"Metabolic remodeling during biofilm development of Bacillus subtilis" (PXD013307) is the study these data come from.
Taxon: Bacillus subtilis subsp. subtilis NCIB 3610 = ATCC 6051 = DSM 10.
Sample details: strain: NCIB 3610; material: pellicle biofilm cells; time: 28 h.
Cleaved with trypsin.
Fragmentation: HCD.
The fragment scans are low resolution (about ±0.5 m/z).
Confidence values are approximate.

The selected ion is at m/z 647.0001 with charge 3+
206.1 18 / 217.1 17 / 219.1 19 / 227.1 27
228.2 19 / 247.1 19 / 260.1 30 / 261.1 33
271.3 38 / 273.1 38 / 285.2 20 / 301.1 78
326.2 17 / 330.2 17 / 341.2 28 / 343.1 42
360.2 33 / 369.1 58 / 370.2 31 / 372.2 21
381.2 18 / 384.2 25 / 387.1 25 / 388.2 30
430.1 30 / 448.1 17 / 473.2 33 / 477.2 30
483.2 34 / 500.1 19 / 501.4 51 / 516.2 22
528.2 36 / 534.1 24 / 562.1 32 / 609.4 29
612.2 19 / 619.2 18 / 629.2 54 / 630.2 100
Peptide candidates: {"LPESFHINADHQVLYR": 0.60, "something unlisted": 0.40}
Neutral mass: 1937.978 Da
Labelled peaks:
206.1 18 (none) / 217.1 17 (none) / 219.1 19 (none) / 227.1 27 (none)
228.2 19 (none) / 247.1 19 (none) / 260.1 30 (none) / 261.1 33 (none)
271.3 38 (none) / 273.1 38 (none) / 285.2 20 (none) / 301.1 78 (none)
326.2 17 (none) / 330.2 17 (none) / 341.2 28 (none) / 343.1 42 (none)
360.2 33 (none) / 369.1 58 (none) / 370.2 31 (none) / 372.2 21 (none)
381.2 18 (none) / 384.2 25 (none) / 387.1 25 (none) / 388.2 30 (none)
430.1 30 (none) / 448.1 17 (none) / 473.2 33 (none) / 477.2 30 (none)
483.2 34 (none) / 500.1 19 (none) / 501.4 51 (y8++) / 516.2 22 (none)
528.2 36 (none) / 534.1 24 (y13+++) / 562.1 32 (none) / 609.4 29 (none)
612.2 19 (none) / 619.2 18 (none) / 629.2 54 (none) / 630.2 100 (none)